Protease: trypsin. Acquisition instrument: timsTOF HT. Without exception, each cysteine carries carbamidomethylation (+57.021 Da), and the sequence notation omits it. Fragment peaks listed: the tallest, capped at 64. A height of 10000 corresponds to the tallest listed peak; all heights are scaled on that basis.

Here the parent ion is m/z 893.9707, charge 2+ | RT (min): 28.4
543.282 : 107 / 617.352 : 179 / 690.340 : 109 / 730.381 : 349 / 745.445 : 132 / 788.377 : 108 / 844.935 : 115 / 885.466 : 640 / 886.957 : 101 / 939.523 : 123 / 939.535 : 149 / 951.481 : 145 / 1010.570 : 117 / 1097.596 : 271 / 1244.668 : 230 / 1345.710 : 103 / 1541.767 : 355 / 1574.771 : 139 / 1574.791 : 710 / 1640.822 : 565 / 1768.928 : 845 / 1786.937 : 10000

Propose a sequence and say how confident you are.
VIDNTFSAGHKIEEVK 99%

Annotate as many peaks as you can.
543.282 = b5; 617.352 = y5; 690.340 = b6; 730.381 = y13^2; 745.445 = y6; 885.466 = precursor-NH3^2; 939.523 = y8; 1010.570 = y9; 1097.596 = y10; 1244.668 = y11; 1345.710 = y12; 1541.767 = b14; 1574.771 = y14; 1640.822 = b15; 1786.937 = precursor